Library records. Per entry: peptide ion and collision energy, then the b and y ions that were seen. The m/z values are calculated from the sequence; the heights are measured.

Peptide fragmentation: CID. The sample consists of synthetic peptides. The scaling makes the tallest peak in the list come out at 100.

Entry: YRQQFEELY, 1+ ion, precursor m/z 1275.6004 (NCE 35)
424.208 1 y3
448.230 5 b3
553.250 1 y4
576.289 5 b4
700.319 1 y5
723.357 8 b5
828.377 1 y6
852.400 59 b6
956.436 1 y7
981.442 100 b7
1094.526 31 b8
1112.537 85 y8

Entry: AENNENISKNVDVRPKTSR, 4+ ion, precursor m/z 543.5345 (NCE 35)
175.119 1 y1
182.103 1 y3++
201.087 3 b2
246.150 1 y4++
248.821 1 y6+++
262.151 1 y2
281.843 1 y7+++
315.130 1 b3
320.186 1 y8+++
353.209 1 y9+++
363.199 1 y3
372.727 1 y6++
391.223 1 y10+++
422.262 42 y7++
429.173 1 b4
433.921 1 y11+++
462.932 2 y12+++
479.775 4 y8++
500.627 1 y13+++
500.738 1 b9++
528.597 1 b14+++
529.309 1 y9++
557.760 1 b10++
558.215 1 b5
560.948 1 b15+++
586.331 3 y10++
588.346 1 y5
603.646 1 b16+++
607.294 1 b11++
619.669 6 y16+++
637.329 1 b17+++
650.378 1 y11++
657.684 100 y17+++
664.807 6 b12++
666.340 1 b18+++
672.258 1 b6
693.894 1 y12++
700.698 7 y18+++
744.448 1 y6
750.436 1 y13++
785.342 1 b7
807.458 1 y14++
843.516 1 y7
871.979 1 y15++
872.374 1 b8
929.000 1 y16++
955.490 1 b17++
958.543 1 y8
1000.469 1 b9
1050.543 1 y18++
1114.512 1 b10
1328.608 1 b12

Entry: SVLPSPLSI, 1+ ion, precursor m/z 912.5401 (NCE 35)
300.192 1 b3
332.218 1 y3
397.245 1 b4
429.271 25 y4
484.277 1 b5
516.303 2 y5
581.329 1 b6
613.356 100 y6
694.413 13 b7
726.440 29 y7
781.445 13 b8
825.508 1 y8

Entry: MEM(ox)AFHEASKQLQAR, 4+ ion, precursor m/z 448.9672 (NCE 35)
175.119 1 y1
244.153 1 y4++
246.156 2 y2
248.489 1 y6+++
261.090 7 b2
277.500 1 y7+++
301.179 1 y8+++
308.182 1 y5++
344.193 1 y9+++
372.230 3 y6++
374.215 4 y3
382.149 4 b6++
393.504 1 b10+++
408.126 1 b3
415.746 3 y7++
436.190 2 b11+++
438.902 5 y11+++
451.264 1 y8++
462.581 10 y12+++
479.163 1 b4
482.189 1 b8++
487.299 6 y4
511.593 100 y13+++
515.786 14 y9++
525.705 1 b9++
540.250 1 b14+++
584.315 6 y10++
589.752 3 b10++
615.357 7 y5
626.231 1 b5
653.781 1 b11++
657.849 2 y11++
693.368 6 y12++
710.323 1 b12++
743.452 1 y6
763.290 1 b6
774.353 1 b13++
809.871 1 b14++
830.484 1 y7
831.407 1 y14++
892.333 1 b7
901.521 1 y8
963.370 1 b8
1030.564 1 y9
1050.402 1 b9
1178.497 1 b10

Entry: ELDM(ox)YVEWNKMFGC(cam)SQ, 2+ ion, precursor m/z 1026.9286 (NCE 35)
358.161 3 b3
394.139 12 y3
451.161 32 y4
486.207 2 y8++
505.196 6 b4
579.247 3 y9++
598.229 58 y5
668.260 12 b5
693.302 4 y11++
728.318 6 b11++
729.269 35 y6
767.328 42 b6
774.834 7 y12++
801.852 7 b12++
830.363 11 b13++
848.352 9 y13++
857.364 58 y7
896.371 56 b7
905.865 9 y14++
910.378 44 b14++
953.894 37 b15++
962.407 16 y15++
971.407 92 y8
1082.450 30 b8
1157.487 83 y9
1196.493 25 b9
1286.529 100 y10
1324.588 20 b10
1385.598 28 y11
1455.628 54 b11
1548.661 9 y12
1602.697 88 b12
1659.718 22 b13
1695.696 1 y13
1810.723 2 y14
1819.749 16 b14
1906.781 3 b15

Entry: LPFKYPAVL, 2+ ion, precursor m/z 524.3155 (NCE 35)
211.144 4 b2
231.170 5 y2
302.207 1 y3
345.713 1 y6++
358.213 2 b3
399.260 4 y4
409.234 4 b7++
419.247 3 y7++
458.768 100 b8++
467.773 84 y8++
486.307 3 b4
562.324 3 y5
649.371 4 b5
690.419 4 y6
746.424 1 b6
817.461 17 b7
837.487 19 y7
916.529 20 b8
934.540 4 y8

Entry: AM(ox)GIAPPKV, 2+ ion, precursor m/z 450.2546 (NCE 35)
219.080 4 b2
246.181 1 y2
256.166 1 y5++
276.101 2 b3
312.708 1 y6++
343.234 2 y3
389.185 6 b4
414.736 3 y8++
440.287 100 y4
460.222 4 b5
511.324 10 y5
557.275 1 b6
624.408 1 y6
654.328 2 b7
681.429 12 y7
782.423 31 b8
828.465 1 y8

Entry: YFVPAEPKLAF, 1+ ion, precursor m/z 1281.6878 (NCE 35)
410.207 12 b3
478.302 3 y4
507.260 2 b4
575.355 100 y5
578.297 1 b5
704.398 6 y6
707.340 67 b6
775.435 1 y7
804.393 1 b7
872.488 97 y8
932.488 5 b8
971.556 22 y9
1045.572 60 b9
1116.609 94 b10
1118.625 3 y10

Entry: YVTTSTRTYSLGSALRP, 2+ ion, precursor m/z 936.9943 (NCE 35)
263.139 1 b2
272.172 1 y2
364.187 2 b3
385.256 2 y3
456.293 1 y4
465.234 1 b4
482.267 1 y9++
537.267 1 b9++
543.325 4 y5
552.266 1 b5
600.346 10 y6
610.841 1 y11++
637.325 1 b11++
653.314 1 b6
661.365 3 y12++
665.836 1 b12++
704.881 2 y13++
709.352 1 b13++
713.430 8 y7
744.870 1 b14++
755.405 5 y14++
800.462 12 y8
801.412 5 b15++
805.928 3 y15++
809.415 7 b7
855.463 2 y16++
879.463 100 b16++
910.463 8 b8
963.526 10 y9
1064.573 21 y10
1073.526 5 b9
1160.558 5 b10
1220.675 1 y11
1273.642 8 b11
1321.722 1 y12
1330.664 3 b12
1408.754 1 y13
1417.696 4 b13
1488.733 4 b14
1509.802 1 y14
1601.817 5 b15
1610.850 1 y15
1709.918 1 y16

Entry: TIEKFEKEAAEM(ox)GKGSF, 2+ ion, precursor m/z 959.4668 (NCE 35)
310.140 1 y3
344.182 4 b3
438.235 5 y4
457.208 1 y9++
472.277 5 b4
495.256 15 y5
503.266 1 b8++
521.729 1 y10++
538.785 1 b9++
619.345 23 b5
642.292 22 y6
650.298 1 y12++
712.342 22 b12++
723.832 3 y13++
740.853 50 b13++
748.388 33 b6
771.334 15 y7
787.880 39 y14++
804.901 100 b14++
833.411 20 b15++
842.371 33 y8
852.401 32 y15++
876.483 65 b7
876.927 65 b16++
908.943 6 y16++
913.408 27 y9
1005.525 18 b8
1042.451 28 y10
1076.562 32 b9
1147.599 31 b10
1170.546 33 y11
1276.642 46 b11
1299.589 20 y12
1423.677 13 b12
1446.657 22 y13
1480.699 7 b13
1574.752 2 y14
1608.794 1 b14
1703.795 1 y15
1752.847 1 b16